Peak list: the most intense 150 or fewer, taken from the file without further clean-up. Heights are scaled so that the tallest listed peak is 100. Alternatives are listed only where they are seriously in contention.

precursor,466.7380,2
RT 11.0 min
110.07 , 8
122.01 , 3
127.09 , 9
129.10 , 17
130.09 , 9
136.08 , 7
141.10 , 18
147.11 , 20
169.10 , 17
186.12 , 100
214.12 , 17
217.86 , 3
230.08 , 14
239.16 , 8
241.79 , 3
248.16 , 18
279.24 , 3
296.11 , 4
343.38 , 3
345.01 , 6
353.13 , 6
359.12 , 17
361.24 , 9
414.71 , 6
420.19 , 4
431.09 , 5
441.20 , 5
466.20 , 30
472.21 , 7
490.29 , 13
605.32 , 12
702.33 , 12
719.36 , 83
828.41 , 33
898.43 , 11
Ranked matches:
1) NVNDELTK 99%
Modifications: none
Molecular formula: C38H65N11O16
Bonds covered: 6 of 7
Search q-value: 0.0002
Observed mass: 931.461 Da
Ions assigned:
- 129.10: y1-H2O
- 147.11: y1
- 186.12: a2
- 214.12: b2
- 230.08: internal ND
- 248.16: y2
- 359.12: internal NDE
- 361.24: y3
- 472.21: internal NDEL
- 490.29: y4
- 605.32: y5
- 702.33: y6-NH3
- 719.36: y6

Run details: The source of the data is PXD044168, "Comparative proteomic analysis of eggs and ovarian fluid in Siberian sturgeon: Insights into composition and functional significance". The sample is from Acipenser baerii. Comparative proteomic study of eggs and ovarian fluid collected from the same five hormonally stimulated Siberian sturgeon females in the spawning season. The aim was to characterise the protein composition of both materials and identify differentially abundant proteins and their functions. Proteins were digested with trypsin. Measured on Orbitrap Exploris 480.